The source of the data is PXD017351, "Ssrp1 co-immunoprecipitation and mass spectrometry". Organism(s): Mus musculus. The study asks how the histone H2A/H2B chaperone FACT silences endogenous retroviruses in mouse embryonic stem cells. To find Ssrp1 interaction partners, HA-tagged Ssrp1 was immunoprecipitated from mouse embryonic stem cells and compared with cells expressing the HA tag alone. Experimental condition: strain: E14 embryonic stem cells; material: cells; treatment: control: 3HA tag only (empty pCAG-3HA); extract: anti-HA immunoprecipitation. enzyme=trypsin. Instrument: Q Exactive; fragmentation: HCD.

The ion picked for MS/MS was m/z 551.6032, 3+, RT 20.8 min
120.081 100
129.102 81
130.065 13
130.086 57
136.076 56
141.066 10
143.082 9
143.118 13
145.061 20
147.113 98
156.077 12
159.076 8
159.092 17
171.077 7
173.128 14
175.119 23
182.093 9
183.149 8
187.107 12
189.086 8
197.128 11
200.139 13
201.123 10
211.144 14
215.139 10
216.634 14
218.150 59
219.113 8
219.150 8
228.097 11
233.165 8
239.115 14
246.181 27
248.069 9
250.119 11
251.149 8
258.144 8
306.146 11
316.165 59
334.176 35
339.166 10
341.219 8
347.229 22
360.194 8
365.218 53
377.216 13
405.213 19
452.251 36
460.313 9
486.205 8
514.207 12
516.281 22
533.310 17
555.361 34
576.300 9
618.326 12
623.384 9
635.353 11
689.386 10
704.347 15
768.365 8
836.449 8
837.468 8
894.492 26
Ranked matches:
#1 GSTGDGFHGDVYLTVK - high
PTMs: none; Formula: C73H109N19O25; Theoretical neutral mass: 1651.7842 Da; Matched intensity: 43%; Neutral mass: 1651.788 Da
Annotated peaks: [(120.08, "immonium F"), (129.10, "y1-18"), (130.09, "y1-17"), (136.08, "immonium Y"), (145.06, "b2"), (147.11, "y1"), (228.10, "b3-18"), (246.18, "y2"), (347.23, "y3"), (460.31, "y4"), (516.28, "y9^2"), (618.33, "y11^2"), (704.35, "y13^2"), (837.47, "y7"), (894.49, "y8")]